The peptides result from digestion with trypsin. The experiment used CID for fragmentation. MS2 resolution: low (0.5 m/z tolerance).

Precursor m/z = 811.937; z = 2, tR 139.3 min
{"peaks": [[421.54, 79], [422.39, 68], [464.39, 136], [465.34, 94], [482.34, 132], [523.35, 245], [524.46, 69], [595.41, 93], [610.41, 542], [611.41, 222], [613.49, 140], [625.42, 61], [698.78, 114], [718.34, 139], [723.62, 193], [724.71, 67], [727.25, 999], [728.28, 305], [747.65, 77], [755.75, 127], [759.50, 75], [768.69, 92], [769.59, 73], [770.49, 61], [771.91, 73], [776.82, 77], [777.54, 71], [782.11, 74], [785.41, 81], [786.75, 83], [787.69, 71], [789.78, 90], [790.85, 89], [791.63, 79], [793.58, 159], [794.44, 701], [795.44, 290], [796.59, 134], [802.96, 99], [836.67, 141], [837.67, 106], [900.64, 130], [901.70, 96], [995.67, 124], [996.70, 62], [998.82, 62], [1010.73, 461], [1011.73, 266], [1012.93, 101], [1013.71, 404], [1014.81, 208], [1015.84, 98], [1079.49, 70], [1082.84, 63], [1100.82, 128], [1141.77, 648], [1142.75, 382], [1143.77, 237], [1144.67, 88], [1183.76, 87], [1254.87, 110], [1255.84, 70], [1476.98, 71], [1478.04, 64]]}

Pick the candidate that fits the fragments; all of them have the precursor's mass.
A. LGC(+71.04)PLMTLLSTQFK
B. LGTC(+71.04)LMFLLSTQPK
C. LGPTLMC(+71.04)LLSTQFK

Best fit: C

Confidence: fairly high
Fragment annotation:
422.39,y_3 +QFK
523.35,y_4 +T
610.41,y_5 +S
723.62,y_6 +L
836.67,y_7 +L
1010.73,y_8 +C(+71.04)
1141.77,y_9 +M
1254.87,y_10 +L
727.25,y_12++ +PT
755.75,y_13++ +G
482.34,b_5
613.49,b_6 +M
900.64,b_8 +C(+71.04)L
1013.71,b_9 +L
1100.82,b_10 +S
1476.98,b_13 +TQF
464.39,b_5-H2O
595.41,b_6-H2O
995.67,b_9-H2O
1082.84,b_10-H2O
1183.76,b_11-H2O
759.50,a_7
802.96,precursor-H2O++
524.46,y_4 iso1
611.41,y_5 iso1
724.71,y_6 iso1
901.70,b_8 iso1
1011.73,y_8 iso1
1014.81,b_9 iso1
1142.75,y_9 iso1
1255.84,y_10 iso1
1478.04,b_13 iso1